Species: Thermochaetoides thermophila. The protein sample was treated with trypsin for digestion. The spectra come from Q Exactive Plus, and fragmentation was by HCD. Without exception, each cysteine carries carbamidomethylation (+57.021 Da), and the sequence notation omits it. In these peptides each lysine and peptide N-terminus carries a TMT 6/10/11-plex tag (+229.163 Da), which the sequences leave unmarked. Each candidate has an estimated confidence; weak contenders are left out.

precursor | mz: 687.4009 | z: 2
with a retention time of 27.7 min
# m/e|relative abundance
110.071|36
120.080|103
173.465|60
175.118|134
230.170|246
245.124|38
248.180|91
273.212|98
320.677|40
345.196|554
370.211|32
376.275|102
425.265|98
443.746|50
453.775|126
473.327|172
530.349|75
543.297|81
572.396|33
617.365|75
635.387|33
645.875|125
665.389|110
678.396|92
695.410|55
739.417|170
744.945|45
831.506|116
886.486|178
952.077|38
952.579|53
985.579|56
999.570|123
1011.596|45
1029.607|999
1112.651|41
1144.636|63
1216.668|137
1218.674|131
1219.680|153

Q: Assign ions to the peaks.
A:
y1: 175.118
y5: 635.387
y7: 831.506
y9: 1029.607
b1: 345.196
b3: 543.297
b5: 739.417
b6: 886.486
b7: 999.570
b8: 1112.651
y2-NH3: 245.124
y9-H2O: 1011.596
parent-H2O++: 678.396
imm. F: 120.080
cleaved tag: 230.170

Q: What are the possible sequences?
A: DPTPVFLLSR - 99%